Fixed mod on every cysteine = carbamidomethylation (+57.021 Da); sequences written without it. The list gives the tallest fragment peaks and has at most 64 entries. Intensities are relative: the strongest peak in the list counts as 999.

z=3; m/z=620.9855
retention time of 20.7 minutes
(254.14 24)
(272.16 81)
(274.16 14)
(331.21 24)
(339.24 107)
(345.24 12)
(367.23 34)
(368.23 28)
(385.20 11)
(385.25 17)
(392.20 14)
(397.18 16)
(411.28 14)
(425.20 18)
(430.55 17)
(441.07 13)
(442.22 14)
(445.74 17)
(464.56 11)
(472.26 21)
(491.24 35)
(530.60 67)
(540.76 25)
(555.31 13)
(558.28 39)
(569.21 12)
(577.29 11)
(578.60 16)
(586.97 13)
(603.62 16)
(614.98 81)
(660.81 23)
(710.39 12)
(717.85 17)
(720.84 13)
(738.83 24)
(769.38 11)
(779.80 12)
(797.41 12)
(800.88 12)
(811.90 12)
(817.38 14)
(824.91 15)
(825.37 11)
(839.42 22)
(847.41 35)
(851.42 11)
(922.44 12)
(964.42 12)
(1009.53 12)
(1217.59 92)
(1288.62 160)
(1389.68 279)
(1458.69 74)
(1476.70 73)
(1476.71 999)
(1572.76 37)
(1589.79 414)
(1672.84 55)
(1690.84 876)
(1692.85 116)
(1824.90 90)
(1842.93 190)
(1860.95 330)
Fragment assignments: [(254.14, "b3-H2O"), (272.16, "b3"), (331.21, "y2"), (367.23, "b4-H2O"), (385.25, "b4"), (397.18, "STAH internal"), (491.24, "y7^2"), (530.60, "y13^3"), (540.76, "y8^2"), (555.31, "b6-H2O"), (614.98, "p-H2O^3"), (964.42, "y7-NH3"), (1009.53, "b10"), (1217.59, "y9"), (1288.62, "y10"), (1389.68, "y11"), (1458.69, "y12-H2O"), (1476.71, "y12"), (1572.76, "y13-NH3"), (1589.79, "y13"), (1672.84, "y14-H2O"), (1690.84, "y14"), (1860.95, "p")]
Candidates, best first: {"GITISTAHVEYQTERR": 0.99}
Modifications: none; Chemical formula: C79H129N25O27; Precursor mass error: -7.7 ppm; Share of listed intensity explained: 77%; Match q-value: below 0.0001; Order not fixed by the main ion series: G1-I2, Y11-E14

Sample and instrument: Proteins were digested with trypsin.